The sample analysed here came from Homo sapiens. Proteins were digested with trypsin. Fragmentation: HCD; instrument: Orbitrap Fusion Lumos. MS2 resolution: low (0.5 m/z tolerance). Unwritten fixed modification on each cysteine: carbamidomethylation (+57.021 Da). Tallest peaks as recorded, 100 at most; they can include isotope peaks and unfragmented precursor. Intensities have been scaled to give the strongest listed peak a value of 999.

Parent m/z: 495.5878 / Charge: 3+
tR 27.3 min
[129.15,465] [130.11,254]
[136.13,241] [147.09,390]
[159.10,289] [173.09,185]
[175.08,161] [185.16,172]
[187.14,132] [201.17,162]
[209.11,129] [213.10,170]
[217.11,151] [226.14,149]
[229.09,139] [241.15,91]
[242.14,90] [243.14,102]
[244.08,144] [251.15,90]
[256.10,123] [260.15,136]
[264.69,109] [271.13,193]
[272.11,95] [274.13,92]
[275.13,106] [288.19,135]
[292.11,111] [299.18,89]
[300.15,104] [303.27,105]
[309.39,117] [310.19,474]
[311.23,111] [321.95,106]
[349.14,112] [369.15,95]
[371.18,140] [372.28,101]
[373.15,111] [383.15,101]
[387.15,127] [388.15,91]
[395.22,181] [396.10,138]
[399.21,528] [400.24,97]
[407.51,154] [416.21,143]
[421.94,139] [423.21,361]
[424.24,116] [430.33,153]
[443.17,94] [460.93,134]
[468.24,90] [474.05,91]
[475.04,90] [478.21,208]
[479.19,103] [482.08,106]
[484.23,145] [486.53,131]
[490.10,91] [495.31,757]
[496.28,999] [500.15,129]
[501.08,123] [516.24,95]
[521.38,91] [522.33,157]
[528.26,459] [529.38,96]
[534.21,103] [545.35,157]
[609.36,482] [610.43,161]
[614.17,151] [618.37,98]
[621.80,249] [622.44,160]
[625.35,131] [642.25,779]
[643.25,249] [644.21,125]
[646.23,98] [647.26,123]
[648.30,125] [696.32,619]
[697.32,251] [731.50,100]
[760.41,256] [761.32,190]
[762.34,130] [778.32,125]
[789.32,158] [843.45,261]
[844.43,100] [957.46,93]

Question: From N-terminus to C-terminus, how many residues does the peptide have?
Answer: Peptide length = 12 residues.

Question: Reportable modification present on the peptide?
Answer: No, there is none to report.

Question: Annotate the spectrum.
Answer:
y1 147.09
y2 310.19
y3 423.21
y4 522.33
y5 609.36
y6 696.32
y7 843.45
y8 957.46
b2 271.13
b3 399.21
b4 528.26
b4++ 264.69
b5 642.25
b6 789.32
b6++ 395.22
y2-H2O 292.11
a2 243.14
a3 371.18
a1 or y1-H2O 129.15
Y immonium 136.13
b3 iso1 400.24
y3 iso1 424.24
b4 iso1 529.38
y5 iso1 610.43
b5 iso1 643.25
y6 iso1 697.32
y7 iso1 844.43

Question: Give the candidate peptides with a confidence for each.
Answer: RNQENFSSVLYK [confident]